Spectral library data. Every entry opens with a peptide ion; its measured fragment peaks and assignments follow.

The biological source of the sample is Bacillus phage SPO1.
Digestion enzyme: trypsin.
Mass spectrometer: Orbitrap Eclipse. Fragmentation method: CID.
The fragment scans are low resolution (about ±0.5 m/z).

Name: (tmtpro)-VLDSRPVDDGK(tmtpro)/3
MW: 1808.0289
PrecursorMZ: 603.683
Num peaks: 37
376.1 11
404.2 24 b1
438.3 42 b5(2+)
451.2 45 y1
452.3 10 y1+i
467.6 11
508.2 137 y2
509.3 12 y2+i
550.2 11
555.1 25
572.9 10
580.0 11
585.6 22
588.4 20
589.3 999 y8(2+)
594.0 124 b8(2+)
623.1 83 y3
624.2 12 y3+i
631.1 23
632.2 506 b3
633.3 75 b3+i
651.2 203 b9(2+)
656.1 12
670.2 33
703.3 27 y10(2+)
720.6 22
738.0 12
752.8 20
755.5 23
790.3 26
817.2 10
818.2 15
824.7 127
825.7 49
826.5 109
827.6 248
934.4 31 y6
Probability: 99%